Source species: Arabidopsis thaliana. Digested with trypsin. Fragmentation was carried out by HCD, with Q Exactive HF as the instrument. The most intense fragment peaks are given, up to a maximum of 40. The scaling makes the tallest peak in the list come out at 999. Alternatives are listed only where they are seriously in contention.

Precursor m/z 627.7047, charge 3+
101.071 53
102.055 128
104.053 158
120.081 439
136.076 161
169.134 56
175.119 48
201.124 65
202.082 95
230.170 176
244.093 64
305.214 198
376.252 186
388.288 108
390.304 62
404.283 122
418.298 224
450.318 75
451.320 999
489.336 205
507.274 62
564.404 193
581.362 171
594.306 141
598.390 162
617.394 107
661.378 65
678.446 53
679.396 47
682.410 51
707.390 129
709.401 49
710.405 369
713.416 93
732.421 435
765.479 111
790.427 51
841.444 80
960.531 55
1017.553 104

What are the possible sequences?
* (+304.21)-ALQDIDGVSNLK(+304.21): 0.99

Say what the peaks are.
y1 (451.320), b4 (732.421), b2 (489.336), tag ion (305.214), y2 (564.404), b1 (376.252), y4 (765.479), b3 (617.394), b7 (1017.553), b6 (960.531), Imm-Q (101.071), y3 (678.446)

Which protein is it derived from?
(thale cress) hypothetical protein (AXX17_At5g14380, A0A384L8F9), residues 114 to 125; the same sequence is also encoded elsewhere (other genes: 1).

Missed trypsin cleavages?
None present.

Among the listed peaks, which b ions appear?
b1, b2, b3, b4, b6 and b7.

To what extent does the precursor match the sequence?
Theory gives m/z 627.7028; the error is then +3.1 ppm.